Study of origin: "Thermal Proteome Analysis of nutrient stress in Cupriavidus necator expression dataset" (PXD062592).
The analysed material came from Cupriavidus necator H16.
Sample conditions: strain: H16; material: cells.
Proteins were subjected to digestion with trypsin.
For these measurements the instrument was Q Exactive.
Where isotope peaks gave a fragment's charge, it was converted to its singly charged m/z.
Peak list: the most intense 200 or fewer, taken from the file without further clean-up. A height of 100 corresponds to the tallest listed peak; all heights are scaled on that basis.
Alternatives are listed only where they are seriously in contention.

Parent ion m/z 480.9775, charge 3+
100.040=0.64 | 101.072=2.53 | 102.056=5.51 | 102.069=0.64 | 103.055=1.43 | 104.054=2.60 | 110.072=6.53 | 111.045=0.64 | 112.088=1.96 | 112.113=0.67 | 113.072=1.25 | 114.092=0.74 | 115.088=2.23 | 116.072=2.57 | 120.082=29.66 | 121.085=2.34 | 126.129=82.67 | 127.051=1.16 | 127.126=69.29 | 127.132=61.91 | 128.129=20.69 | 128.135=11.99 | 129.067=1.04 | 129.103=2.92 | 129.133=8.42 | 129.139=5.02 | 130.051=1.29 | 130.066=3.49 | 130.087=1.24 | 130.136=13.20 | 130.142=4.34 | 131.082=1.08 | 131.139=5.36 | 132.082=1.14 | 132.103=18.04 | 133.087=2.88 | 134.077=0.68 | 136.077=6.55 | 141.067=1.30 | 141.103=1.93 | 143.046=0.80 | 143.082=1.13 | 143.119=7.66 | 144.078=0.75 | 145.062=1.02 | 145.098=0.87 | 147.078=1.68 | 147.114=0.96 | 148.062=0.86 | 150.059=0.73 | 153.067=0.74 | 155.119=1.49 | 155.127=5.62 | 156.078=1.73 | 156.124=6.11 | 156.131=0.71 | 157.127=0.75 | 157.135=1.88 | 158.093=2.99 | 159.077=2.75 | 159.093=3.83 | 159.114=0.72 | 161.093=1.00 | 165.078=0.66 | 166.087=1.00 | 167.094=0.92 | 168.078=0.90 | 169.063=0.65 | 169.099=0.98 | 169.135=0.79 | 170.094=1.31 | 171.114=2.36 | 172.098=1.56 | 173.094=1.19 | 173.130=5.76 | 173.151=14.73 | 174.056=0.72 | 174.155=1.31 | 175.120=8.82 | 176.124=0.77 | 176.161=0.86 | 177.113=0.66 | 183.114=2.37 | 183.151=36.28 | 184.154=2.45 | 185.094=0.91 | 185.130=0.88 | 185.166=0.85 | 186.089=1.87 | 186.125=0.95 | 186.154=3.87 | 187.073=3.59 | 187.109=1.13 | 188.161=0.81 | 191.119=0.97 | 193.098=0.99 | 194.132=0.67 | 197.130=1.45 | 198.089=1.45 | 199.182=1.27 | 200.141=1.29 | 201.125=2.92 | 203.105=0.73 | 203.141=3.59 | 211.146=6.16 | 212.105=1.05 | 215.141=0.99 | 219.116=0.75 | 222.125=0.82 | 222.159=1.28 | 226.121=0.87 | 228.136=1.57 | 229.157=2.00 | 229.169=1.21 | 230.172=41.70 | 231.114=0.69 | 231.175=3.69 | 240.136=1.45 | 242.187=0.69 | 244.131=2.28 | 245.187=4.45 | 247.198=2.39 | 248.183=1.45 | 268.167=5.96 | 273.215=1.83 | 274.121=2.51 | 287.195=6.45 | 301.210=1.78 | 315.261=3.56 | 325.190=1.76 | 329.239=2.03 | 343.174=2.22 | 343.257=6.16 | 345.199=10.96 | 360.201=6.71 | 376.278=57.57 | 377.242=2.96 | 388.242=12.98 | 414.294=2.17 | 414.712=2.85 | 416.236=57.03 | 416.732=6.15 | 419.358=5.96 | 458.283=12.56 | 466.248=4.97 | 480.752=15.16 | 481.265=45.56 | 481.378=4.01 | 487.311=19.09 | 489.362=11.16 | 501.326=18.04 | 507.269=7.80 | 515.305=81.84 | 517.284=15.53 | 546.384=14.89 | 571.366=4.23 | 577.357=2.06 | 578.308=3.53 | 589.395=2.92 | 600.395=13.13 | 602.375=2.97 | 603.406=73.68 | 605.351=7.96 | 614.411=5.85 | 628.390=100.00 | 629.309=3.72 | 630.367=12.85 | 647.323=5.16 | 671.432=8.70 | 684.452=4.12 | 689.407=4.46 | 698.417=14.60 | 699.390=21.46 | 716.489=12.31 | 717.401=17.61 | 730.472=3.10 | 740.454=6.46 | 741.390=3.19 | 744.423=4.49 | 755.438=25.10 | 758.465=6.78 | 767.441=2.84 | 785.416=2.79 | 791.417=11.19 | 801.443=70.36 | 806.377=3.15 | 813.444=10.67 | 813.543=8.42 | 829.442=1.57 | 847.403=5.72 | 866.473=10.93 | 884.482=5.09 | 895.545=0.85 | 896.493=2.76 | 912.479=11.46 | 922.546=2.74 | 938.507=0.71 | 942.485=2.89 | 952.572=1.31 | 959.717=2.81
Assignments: 376.278 = y1 +K(tmt); 489.362 = y2 +L; 245.187 = y2^2; 546.384 = y3 +G; 603.406 = y4 +G; 716.489 = y5 +I; 813.543 = y6 +P; 287.195 = b1 +(tmt)-G; 416.236 = b2 +E; 515.305 = b3 +V; 628.390 = b4 +L; 895.545 = b7 +PIG; 952.572 = b8 +G; 388.242 = a2; 487.311 = a3; 600.395 = a4; 228.136 = internal IGG; 268.167 = internal PIG; 325.190 = internal PIGG; 102.056 = immonium E; 230.172 = cleaved tag; 126.129 = reporter; 127.126 = reporter; 127.132 = reporter; 128.129 = reporter; 128.135 = reporter; 129.133 = reporter; 129.139 = reporter; 130.136 = reporter; 130.142 = reporter; 131.139 = reporter; 231.175 = cleaved tag isotope
Potential peptides:
  (tmt)-GEVLPIGGLK(tmt), 99%
Modifications: a TMT 6/10/11-plex tag on the N-terminus and a TMT 6/10/11-plex tag on K10; Elemental formula: C61[13C]8H119N13[15N]2O17; Calculated mass: 1439.9117 Da; Bond coverage: 9 of 9; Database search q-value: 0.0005; Protein match: Lon protease (lon, Q0KBK2); Stretches of unproven order: none